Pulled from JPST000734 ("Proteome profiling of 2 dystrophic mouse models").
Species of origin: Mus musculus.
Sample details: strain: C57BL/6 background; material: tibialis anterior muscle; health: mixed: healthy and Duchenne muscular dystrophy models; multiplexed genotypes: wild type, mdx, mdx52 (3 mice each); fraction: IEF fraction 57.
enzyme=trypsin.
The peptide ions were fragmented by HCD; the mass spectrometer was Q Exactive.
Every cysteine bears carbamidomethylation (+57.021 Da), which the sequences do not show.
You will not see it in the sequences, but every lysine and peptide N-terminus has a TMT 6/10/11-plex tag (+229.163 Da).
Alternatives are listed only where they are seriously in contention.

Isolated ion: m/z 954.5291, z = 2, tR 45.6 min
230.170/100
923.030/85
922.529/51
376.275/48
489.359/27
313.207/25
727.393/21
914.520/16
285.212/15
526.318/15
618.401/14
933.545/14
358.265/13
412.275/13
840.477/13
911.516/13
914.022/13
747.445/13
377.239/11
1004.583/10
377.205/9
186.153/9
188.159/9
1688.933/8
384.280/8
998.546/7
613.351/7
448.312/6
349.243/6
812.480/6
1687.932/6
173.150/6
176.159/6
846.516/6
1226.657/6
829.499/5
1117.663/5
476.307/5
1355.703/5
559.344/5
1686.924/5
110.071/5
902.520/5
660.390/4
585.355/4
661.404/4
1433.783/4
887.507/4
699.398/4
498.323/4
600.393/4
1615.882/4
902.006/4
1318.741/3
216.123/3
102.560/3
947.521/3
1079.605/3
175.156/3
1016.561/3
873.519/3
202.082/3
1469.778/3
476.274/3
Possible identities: {"M[Oxidation]VNSNLASVEELK": "99%"}
Mods: oxidation on M1; Chemical formula: C76[13C]8H144N18[15N]2O27S; Explained intensity: 67%; Bonds covered: 11 of 12; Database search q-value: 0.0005; From protein: Pyruvate dehydrogenase E1 component subunit alpha, somatic form, mitochondrial (Pdha1, P35486); Species: Mus musculus; Observed mass: 1907.044 Da; Order not fixed by the main ion series: S4-N5
Peak labels: 376.275 -> y1 | 489.359 -> y2 | 618.401 -> y3 | 747.445 -> y4 | 846.516 -> y5 | 933.545 -> y6 | 1004.583 -> y7 | 1117.663 -> y8 | 1318.741 -> y10 | 377.205 -> b1 | 476.274 -> b2 | 358.265 -> y1-H2O | 600.393 -> y3-H2O | 412.275 -> b2-CH4SO | 526.318 -> b3-CH4SO | 613.351 -> b4-CH4SO | 727.393 -> b5-CH4SO | 840.477 -> b6-CH4SO | 911.516 -> b7-CH4SO | 998.546 -> b8-CH4SO | 1226.657 -> b10-CH4SO | 1355.703 -> b11-CH4SO | 922.529 -> p-CH4SO(2+) | 230.170 -> cleaved tag | 923.030 -> p-CH4SO(2+) 13C